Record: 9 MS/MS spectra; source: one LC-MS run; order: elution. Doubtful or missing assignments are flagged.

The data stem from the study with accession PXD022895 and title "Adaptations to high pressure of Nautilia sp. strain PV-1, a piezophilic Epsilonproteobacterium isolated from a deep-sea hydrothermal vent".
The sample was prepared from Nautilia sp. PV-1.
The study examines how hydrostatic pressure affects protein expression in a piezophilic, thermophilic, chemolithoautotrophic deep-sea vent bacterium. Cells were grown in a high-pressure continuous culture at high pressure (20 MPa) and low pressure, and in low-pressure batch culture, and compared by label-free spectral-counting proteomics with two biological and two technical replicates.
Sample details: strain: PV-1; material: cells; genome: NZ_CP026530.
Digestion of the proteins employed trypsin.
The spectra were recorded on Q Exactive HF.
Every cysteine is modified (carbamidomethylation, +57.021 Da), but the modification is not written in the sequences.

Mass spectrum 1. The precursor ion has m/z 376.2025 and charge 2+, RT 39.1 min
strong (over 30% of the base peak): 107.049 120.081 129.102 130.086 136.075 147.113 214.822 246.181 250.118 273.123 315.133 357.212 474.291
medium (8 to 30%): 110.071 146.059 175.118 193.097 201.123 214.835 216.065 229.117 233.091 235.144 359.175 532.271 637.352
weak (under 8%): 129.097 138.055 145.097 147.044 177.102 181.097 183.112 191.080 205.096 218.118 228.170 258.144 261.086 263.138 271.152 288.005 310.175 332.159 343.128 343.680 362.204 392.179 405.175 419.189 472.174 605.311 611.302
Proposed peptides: not identified
Observed mass: 750.390 Da

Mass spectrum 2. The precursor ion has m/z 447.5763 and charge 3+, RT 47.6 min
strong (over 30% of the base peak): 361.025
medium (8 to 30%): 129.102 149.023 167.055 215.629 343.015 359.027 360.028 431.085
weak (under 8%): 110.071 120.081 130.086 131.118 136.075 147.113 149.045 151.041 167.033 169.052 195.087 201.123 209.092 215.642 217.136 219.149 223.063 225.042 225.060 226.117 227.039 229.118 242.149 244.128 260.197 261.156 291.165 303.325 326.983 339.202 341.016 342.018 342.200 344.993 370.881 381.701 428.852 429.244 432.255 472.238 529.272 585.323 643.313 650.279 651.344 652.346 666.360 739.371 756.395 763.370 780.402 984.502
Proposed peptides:
  DKIDIINTHSGK (fairly high, 90%)
Modified residues: none
Chemical formula: C57H97N17O20
Calculated monoisotopic mass: 1339.7096 Da
Mass error: -1.9 ppm
Matched intensity: 17%
From protein: WalR protein (NAMH_1720, B9L6W2)
Protein positions: 78-89
Observed mass: 1339.707 Da
Ions assigned: 147.113 -> y1; 291.165 -> y3; 529.272 -> y5; 643.313 -> y6; 756.395 -> y7; 984.502 -> y9; 244.128 -> b2; 472.238 -> b4; 585.323 -> b5; 129.102 -> y1-H2O; 130.086 -> y1-NH3; 739.371 -> y7-NH3; 226.117 -> b2-H2O; 339.202 -> b3-H2O; 110.071 -> Imm-H

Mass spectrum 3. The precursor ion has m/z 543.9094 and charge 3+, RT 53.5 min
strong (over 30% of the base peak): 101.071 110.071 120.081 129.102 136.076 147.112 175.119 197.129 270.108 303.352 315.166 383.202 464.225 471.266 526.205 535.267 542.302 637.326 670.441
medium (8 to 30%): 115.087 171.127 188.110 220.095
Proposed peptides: unassigned
Observed mass: 1628.706 Da

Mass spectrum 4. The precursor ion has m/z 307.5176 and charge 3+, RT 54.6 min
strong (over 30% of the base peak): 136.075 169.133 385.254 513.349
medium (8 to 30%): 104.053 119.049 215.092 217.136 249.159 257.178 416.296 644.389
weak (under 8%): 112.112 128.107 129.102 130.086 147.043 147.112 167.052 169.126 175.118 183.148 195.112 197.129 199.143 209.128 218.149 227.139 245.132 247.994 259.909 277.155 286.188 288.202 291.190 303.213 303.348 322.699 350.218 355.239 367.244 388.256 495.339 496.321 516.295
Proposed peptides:
  YIMPIRK (fairly high, 95%)
Modified residues: none
Chemical formula: C43H73N11O9S
Calculated monoisotopic mass: 919.5313 Da
Mass error: -0.4 ppm
Matched intensity: 67%
From protein: Anthranilate phosphoribosyltransferase (trpD, B9L981)
Protein positions: 150-156
Observed mass: 919.531 Da
Ions assigned: 147.112 -> y1; 303.213 -> y2; 416.296 -> y3; 513.349 -> y4; 257.178 -> y4 2+; 644.389 -> y5; 322.699 -> y5 2+; 277.155 -> b2; 129.102 -> y1-H2O; 130.086 -> y1-NH3; 286.188 -> y2-NH3; 495.339 -> y4-H2O; 496.321 -> y4-NH3; 249.159 -> a2; 217.136 -> int IM-CO; 245.132 -> int IM; 367.244 -> int PIR; 104.053 -> Imm-M; 136.075 -> Imm-Y

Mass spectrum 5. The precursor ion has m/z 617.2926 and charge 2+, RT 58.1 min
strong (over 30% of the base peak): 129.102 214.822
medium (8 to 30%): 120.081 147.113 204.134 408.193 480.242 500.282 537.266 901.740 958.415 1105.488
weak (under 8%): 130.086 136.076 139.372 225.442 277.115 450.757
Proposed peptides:
  KFEEYGFEGK (high, 99%)
Modified residues: none
Chemical formula: C58H80N12O18
Calculated monoisotopic mass: 1232.5714 Da
Mass error: -0.6 ppm
Matched intensity: 51%
From protein: Probable cytosol aminopeptidase (pepA, B9L9L3)
Protein positions: 21-30
Observed mass: 1232.571 Da
Ions assigned: 147.113 -> y1; 204.134 -> y2; 480.242 -> y4; 537.266 -> y5; 958.415 -> y8; 1105.488 -> y9; 129.102 -> y1-H2O; 130.086 -> y1-NH3; 120.081 -> Imm-F; 136.076 -> Imm-Y

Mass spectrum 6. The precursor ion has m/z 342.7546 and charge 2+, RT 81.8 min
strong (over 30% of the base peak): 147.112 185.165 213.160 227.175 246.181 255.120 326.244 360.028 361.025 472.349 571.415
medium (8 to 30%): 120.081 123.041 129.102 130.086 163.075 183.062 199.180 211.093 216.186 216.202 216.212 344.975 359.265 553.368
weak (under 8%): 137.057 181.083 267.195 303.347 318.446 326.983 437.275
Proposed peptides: no peptide assigned
Observed mass: 683.495 Da

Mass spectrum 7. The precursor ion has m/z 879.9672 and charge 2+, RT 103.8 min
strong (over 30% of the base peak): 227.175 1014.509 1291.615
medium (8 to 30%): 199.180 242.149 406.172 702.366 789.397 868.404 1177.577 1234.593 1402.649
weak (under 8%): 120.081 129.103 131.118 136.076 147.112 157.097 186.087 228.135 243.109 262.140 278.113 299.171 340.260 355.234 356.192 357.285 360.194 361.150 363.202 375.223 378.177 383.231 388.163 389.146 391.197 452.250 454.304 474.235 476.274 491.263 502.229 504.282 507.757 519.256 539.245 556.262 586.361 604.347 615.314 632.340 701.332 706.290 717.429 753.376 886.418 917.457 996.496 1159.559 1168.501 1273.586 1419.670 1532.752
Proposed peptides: unassigned
Observed mass: 1757.920 Da

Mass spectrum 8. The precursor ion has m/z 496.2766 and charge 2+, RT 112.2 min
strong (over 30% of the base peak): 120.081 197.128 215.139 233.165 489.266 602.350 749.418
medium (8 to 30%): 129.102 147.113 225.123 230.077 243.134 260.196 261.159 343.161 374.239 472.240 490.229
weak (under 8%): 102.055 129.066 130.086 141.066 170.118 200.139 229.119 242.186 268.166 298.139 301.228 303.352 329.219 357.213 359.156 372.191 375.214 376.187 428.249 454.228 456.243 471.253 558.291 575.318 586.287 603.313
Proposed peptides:
  ELFIDNLK (high, 98%)
Modified residues: none
Chemical formula: C46H74N10O14
Calculated monoisotopic mass: 990.5386 Da
Mass error: +0.1 ppm
Matched intensity: 87%
From protein: Protein translocase subunit SecD (secD, B9L684)
Protein positions: 74-81
Observed mass: 990.539 Da
Ions assigned: 147.113 -> y1; 260.196 -> y2; 374.239 -> y3; 489.266 -> y4; 602.350 -> y5; 749.418 -> y6; 375.214 -> y6 2+; 243.134 -> b2; 129.102 -> y1-H2O; 130.086 -> y1-NH3; 242.186 -> y2-H2O; 357.213 -> y3-NH3; 471.253 -> y4-H2O; 472.240 -> y4-NH3; 225.123 -> b2-H2O; 372.191 -> b3-H2O; 102.055 -> a1; 215.139 -> a2; 229.119 -> int ID; 230.077 -> int DN; 233.165 -> int LF-CO; 261.159 -> int LF; 343.161 -> int IDN; 376.187 -> int FID; 456.243 -> int IDNL; 490.229 -> int FIDN; 120.081 -> Imm-F

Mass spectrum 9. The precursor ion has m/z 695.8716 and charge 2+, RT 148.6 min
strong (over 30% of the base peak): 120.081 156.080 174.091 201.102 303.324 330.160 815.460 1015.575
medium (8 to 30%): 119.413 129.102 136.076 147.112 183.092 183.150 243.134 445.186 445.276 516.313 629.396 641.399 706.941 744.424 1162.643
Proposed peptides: unassigned
Observed mass: 1389.729 Da